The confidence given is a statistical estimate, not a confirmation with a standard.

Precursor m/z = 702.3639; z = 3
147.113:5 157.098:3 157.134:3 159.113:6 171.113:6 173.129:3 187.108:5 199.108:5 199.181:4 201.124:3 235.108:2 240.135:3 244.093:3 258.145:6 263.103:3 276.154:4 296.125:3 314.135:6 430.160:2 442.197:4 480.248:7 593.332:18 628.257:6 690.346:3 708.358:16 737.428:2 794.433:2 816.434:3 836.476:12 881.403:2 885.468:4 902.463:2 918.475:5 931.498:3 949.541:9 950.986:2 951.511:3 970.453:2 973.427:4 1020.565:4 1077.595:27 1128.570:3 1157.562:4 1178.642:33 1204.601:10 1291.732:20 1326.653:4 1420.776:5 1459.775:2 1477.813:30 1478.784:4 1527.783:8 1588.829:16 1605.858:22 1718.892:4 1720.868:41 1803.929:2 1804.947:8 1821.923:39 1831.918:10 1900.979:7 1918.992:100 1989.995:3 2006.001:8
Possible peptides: {"VSPTDQGELTGALKDLGFEK": "near certain, 99%"}
Elemental formula: C92H149N23O33; Explained intensity: 80%; Bond coverage: 17 of 19; From protein: NADH-cytochrome b5 reductase 2 (MCR1, Q59M70); Location: 276-295; Measured neutral mass: 2104.070 Da; Residues whose order the peaks leave open: L13-K14, G17-F18
Matched peaks:
  147.113 y1+
  276.154 y2+
  480.248 y4+
  593.332 y5+
  708.358 y6+
  949.541 y8+
  1020.565 y9+
  1077.595 y10+
  1178.642 y11+
  1291.732 y12+
  1420.776 y13+
  1477.813 y14+
  1605.858 y15+
  1720.868 y16+
  1821.923 y17+
  1918.992 y18+
  2006.001 y19+
  187.108 b2+
  258.145 y2-H2O+
  690.346 y6-H2O+
  1459.775 y14-H2O+
  1588.829 y15-NH3+
  794.433 y15-H2O++
  1803.929 y17-H2O+
  902.463 y17-H2O++
  1900.979 y18-H2O+
  950.986 y18-H2O++
  159.113 a2+
  171.113 int. LG
  199.108 int. PT
  244.093 int. DQ
  296.125 int. PTD-H2O
  314.135 int. PTD
  430.160 int. DQGE
  442.197 int. PTDQ
  628.257 int. PTDQGE

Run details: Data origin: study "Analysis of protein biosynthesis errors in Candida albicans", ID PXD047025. The analysed material came from Candida albicans. Cleaved with trypsin. Tandem mass spectra were obtained on Q Exactive.